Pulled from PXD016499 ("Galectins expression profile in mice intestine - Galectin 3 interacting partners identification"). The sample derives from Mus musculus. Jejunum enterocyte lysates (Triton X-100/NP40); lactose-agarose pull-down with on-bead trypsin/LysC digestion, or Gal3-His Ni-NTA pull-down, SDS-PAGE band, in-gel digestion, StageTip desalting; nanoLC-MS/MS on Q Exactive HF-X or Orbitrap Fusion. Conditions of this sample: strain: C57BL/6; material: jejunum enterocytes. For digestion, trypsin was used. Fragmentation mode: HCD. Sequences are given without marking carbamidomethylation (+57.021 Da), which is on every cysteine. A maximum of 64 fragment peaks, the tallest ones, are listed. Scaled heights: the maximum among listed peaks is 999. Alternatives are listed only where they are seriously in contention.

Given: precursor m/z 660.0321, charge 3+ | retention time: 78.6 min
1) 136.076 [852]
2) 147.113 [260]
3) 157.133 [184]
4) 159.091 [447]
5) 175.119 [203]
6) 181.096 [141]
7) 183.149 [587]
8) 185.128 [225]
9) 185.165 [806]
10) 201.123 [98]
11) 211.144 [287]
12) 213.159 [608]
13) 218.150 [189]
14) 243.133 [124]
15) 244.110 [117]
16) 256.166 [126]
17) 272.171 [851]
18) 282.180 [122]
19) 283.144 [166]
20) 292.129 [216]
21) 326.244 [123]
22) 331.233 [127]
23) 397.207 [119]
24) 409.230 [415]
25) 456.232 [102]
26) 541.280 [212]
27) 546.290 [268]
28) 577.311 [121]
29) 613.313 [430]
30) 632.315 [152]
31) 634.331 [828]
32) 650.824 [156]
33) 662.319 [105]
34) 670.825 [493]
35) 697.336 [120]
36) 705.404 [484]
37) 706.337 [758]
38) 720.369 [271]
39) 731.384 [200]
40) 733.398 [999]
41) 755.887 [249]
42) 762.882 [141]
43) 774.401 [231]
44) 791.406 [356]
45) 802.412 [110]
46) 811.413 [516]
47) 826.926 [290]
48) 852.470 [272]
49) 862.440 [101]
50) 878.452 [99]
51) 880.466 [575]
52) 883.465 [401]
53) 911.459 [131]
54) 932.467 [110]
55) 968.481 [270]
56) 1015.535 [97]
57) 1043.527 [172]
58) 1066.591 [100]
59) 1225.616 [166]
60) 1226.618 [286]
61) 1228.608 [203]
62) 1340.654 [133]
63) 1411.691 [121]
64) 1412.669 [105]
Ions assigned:
mz,ion
147.113,y1
218.150,y2
331.233,y3
1066.591,y9
1226.618,y10
720.369,y13++
755.887,y14++
791.406,y15++
826.926,y16++
883.465,y17++
213.159,b2
326.244,b3
201.123,y2-NH3
185.165,a2
256.166,int LAA
Peptide candidates:
- IVLAAAGGVCHNELLELAK, probability 99%
Modifications: only the fixed ones; Error: +1.4 ppm; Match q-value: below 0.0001; Taxon: Mus musculus; Neutral mass: 1977.074 Da; Order taken from the database: I1-V2, G7-V9, H11-E16